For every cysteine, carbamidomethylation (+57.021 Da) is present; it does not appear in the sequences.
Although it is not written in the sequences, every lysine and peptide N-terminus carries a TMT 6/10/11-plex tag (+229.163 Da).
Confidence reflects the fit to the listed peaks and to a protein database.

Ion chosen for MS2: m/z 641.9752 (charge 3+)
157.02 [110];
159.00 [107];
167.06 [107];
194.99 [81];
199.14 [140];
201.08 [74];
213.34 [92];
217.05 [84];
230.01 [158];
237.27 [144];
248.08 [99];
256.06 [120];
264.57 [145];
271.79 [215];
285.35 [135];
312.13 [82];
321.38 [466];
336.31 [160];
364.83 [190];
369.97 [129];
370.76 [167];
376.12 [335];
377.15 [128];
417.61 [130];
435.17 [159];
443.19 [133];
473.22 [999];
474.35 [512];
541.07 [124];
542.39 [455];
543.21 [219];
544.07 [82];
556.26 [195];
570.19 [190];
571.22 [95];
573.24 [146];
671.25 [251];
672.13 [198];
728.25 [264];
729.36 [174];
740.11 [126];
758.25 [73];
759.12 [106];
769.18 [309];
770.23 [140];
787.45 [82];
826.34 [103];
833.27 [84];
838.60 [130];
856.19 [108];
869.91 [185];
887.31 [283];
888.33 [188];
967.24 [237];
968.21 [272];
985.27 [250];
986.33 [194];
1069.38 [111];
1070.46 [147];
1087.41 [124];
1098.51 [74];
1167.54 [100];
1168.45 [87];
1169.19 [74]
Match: SGS[+79.9663]LDSELSVS[+79.9663]PK 70%; S[+79.9663]GSLDSELSVS[+79.9663]PK 25%
The fragments leave the site open.
From protein: A-kinase anchor protein 13 (AKAP13, Q12802); Species: Homo sapiens; Observed mass: 1922.904 Da
Fragment ions (first sequence): 376.12 y1, 473.22 y2, 237.27 y2++, 826.34 y5, 541.07 b3, 769.18 b5, 856.19 b6, 985.27 b7, 1098.51 b8, 542.39 y3-H3PO4, 321.38 y4-H3PO4++, 728.25 y5-H3PO4, 443.19 b3-H3PO4, 556.26 b4-H3PO4, 671.25 b5-H3PO4, 758.25 b6-H3PO4, 887.31 b7-H3PO4, 1087.41 b9-H3PO4, 543.21 y3-H3PO4 M+1, 770.23 b5 M+1, 888.33 b7-H3PO4 M+1, 986.33 b7 M+1

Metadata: This one is from Homo sapiens. Experimental condition: material: liver biopsy; clinical group: chronic hepatitis C virus infection; treatment: before and after direct-acting antiviral therapy mixed in TMT plex. Spectra were acquired on Orbitrap Fusion. Low-resolution MS/MS; allow 0.5 m/z on fragment masses.